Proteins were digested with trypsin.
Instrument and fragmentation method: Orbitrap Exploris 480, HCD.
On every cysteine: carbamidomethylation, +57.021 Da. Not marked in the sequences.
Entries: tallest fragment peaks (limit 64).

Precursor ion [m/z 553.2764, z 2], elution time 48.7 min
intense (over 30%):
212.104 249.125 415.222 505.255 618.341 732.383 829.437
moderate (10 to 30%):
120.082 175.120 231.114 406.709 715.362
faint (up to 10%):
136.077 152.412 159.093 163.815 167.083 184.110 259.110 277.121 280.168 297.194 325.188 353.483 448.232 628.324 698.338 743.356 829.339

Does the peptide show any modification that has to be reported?
The answer is no.

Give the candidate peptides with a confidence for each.
EFPNIGSWR, very high

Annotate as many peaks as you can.
120.082 is imm. F, 159.093 is imm. W, 175.120 is y1, 184.110 is PN-CO internal, 212.104 is PN internal, 249.125 is a2, 259.110 is b2-H2O, 277.121 is b2, 325.188 is PNI internal, 406.709 is y7-NH3²⁺, 415.222 is y7²⁺, 448.232 is y3, 505.255 is y4, 618.341 is y5, 715.362 is y6-NH3, 732.383 is y6, 829.437 is y7

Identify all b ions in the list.
b2.